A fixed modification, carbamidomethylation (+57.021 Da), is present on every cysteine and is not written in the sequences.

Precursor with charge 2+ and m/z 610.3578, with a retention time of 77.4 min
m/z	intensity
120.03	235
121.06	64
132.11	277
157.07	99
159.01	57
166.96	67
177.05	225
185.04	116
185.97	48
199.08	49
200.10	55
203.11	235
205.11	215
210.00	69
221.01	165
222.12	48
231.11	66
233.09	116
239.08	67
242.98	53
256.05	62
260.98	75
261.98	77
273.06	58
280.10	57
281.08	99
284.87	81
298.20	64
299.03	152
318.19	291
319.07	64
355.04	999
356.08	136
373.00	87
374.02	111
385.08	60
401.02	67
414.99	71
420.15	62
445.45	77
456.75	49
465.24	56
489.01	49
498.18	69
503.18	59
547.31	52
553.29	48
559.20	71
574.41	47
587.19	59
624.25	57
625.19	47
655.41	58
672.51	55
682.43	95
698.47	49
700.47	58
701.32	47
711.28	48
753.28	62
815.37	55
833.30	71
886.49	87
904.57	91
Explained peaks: y1 +L = 132.11; y2 +A = 203.11; y7 = 698.47; b2 +GF = 205.11; b3 +L = 318.19; b4 +F = 465.24; b9 = 904.57; y2-H2O = 185.04; y3-H2O = 298.20; b8-H2O = 815.37; b9-H2O = 886.49; a2 = 177.05; immonium F = 120.03
Proposed peptides:
1. GFLFGPTLALAL: confident
Mods: none
Formula: C61H94N12O14
Explained intensity: 31%
Bond coverage: 7 of 11
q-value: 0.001
Organism: Saccharomyces cerevisiae

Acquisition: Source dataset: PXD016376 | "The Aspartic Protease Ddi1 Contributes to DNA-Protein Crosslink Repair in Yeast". This one is from Saccharomyces cerevisiae. Sample conditions: material: chromatin fraction. Digest: trypsin. Recorded with HCD fragmentation (instrument: Orbitrap Fusion). Fragment m/z values are accurate only to about 0.5.